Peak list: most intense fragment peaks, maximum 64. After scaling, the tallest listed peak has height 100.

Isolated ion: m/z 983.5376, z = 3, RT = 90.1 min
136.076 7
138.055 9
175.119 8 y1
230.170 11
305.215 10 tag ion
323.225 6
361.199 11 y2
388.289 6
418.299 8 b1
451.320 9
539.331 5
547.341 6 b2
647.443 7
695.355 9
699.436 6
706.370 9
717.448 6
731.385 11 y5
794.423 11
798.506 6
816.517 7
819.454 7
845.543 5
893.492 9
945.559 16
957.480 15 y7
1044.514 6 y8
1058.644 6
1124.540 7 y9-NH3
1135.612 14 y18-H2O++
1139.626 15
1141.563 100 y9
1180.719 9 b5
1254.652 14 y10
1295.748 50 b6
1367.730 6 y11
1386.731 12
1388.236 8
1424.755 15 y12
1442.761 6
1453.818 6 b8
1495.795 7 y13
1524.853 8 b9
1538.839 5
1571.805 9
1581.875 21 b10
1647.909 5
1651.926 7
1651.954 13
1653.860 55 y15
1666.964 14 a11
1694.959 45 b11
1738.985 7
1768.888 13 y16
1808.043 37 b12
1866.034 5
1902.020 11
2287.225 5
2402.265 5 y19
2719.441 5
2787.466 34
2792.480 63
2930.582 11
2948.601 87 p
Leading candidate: [TMTpro]-LENSK[TMTpro]N[Deamidated]GTAGLIPSPELQEWR
How sure: firm
Molecular formula: C118[13C]14H212N30[15N]4O41 | Error: +0.3 ppm | Explained intensity: 61% | Bonds covered: 14 of 20 | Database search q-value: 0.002 | From protein: Peripheral plasma membrane protein CASK (Cask, Q62915) | Position in protein: 649-669 | Species: Rattus norvegicus | Observed mass: 2947.591 Da

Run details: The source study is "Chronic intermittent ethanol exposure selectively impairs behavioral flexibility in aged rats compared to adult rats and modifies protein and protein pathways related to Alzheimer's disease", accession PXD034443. The specimen is from Rattus norvegicus. Recorded for this sample: material: hippocampus; time: young adult (8 weeks old at start); tmt mix: ethanol gavage and water gavage rats; fraction: 1. Cleaved with trypsin. Run on Q Exactive HF.